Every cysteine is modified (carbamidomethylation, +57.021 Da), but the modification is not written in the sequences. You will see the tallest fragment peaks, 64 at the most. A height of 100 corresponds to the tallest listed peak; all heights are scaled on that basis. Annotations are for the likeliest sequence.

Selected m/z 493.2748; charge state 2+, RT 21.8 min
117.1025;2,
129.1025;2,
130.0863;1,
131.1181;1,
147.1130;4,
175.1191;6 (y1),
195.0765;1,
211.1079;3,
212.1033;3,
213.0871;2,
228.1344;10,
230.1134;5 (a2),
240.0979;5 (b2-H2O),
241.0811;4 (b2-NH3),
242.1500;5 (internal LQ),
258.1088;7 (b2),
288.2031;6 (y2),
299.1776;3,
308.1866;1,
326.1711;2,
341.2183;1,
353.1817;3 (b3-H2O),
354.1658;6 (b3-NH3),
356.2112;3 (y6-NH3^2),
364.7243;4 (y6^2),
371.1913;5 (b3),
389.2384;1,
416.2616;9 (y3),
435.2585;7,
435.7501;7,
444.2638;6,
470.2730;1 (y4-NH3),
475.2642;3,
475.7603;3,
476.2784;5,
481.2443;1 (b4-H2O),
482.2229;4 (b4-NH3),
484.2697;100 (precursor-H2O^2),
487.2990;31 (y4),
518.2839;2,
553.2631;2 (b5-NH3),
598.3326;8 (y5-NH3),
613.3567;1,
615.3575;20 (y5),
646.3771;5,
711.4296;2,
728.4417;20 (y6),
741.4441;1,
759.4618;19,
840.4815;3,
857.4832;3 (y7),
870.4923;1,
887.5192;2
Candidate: QELQAQIR [near certain, 99%]
Mods: none; Backbone bonds with an ion: 7 of 7
Probable co-eluting peptide: VQLKELEK [z=2] - y1 = 147.1130; b2 = 228.1344; b3 = 341.2183; y3 = 389.2384; y4 = 518.2839; y5 = 646.3771; y6 = 759.4618; b7 = 840.4815; y7 = 887.5192

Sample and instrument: Method used for fragmentation: HCD. Sample: chemically synthesised peptides.